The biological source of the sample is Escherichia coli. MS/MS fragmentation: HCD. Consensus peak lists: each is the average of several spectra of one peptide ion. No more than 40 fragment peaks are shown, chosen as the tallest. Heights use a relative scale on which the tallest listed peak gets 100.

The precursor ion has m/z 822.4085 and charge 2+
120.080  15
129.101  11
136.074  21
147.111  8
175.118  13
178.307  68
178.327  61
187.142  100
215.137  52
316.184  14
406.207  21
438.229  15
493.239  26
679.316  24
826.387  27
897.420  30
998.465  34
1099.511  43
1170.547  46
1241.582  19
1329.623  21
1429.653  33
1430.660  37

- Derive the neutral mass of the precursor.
  A neutral mass of 1642.802 Da follows from (m/z − 1.00728) × 2.

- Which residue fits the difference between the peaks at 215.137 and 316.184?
  The separation is 101.047, consistent with threonine (T) at residue mass 101.048.

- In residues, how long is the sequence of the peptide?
  16 amino acid residues.

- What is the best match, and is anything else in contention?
  TITSAATTAFWSGMAK 99%

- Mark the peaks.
  120.080 Imm-F, 129.101 y1-H2O+, 147.111 y1+, 187.142 a2+, 215.137 b2+, 316.184 b3+, 406.207 y4+, 493.239 y5+, 679.316 y6+, 826.387 y7+, 897.420 y8+, 998.465 y9+, 1099.511 y10+, 1170.547 y11+, 1241.582 y12+, 1429.653 y14+, 1430.660 y14+ iso1

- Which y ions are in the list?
  y1, y4, y5, y6, y7, y8, y9, y10, y11, y12 and y14.